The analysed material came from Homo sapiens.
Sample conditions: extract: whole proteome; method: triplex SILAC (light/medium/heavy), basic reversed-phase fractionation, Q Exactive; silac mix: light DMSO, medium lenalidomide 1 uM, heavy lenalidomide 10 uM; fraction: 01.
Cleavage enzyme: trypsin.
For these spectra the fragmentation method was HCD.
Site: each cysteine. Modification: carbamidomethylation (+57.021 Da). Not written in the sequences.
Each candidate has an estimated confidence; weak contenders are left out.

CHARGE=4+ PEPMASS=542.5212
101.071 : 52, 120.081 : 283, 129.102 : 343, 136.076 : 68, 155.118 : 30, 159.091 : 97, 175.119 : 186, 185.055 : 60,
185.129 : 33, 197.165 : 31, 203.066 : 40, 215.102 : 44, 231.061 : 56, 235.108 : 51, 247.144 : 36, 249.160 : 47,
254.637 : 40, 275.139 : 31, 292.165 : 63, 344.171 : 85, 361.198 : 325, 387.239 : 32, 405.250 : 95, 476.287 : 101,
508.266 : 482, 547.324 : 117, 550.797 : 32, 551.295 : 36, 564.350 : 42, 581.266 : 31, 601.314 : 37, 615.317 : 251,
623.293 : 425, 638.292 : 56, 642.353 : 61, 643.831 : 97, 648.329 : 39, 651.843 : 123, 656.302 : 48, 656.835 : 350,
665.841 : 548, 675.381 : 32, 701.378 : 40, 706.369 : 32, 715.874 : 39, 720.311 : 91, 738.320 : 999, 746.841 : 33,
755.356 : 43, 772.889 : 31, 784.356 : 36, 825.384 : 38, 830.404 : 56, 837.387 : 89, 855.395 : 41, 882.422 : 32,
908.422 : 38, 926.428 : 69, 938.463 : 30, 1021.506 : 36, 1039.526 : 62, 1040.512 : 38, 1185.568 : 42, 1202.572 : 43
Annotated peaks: {"101.07": "immonium Q", "120.08": "immonium F", "136.08": "immonium Y", "159.09": "immonium W", "175.12": "y1", "185.13": "int IA", "203.07": "int DD-CO", "215.10": "int VD", "231.06": "int DD", "254.64": "y3++", "275.14": "b2-NH3", "292.17": "b2", "344.17": "y2-NH3", "361.20": "y2", "387.24": "b3-H2O", "405.25": "b3", "476.29": "b4", "508.27": "y3", "547.32": "b5", "550.80": "b10++", "551.30": "b10++ isotope", "615.32": "b11++", "623.29": "y4", "656.84": "b12-H2O++", "665.84": "b12++", "675.38": "b6", "706.37": "b13-H2O++", "720.31": "y5-H2O", "738.32": "y5", "746.84": "y12++", "772.89": "b14++", "830.40": "b15++", "837.39": "y6"}
Sequences that fit:
* KYIAAQGPRDETVDDFWR | confident, 99%
Molecular formula: C97H143N27O30; Mass error: +2.9 ppm; Intensity explained: 75%; Bond coverage: 13 of 17; From protein: Receptor-type tyrosine-protein phosphatase C (PTPRC, P08575); Protein positions: 721-738; Neutral mass: 2166.056 Da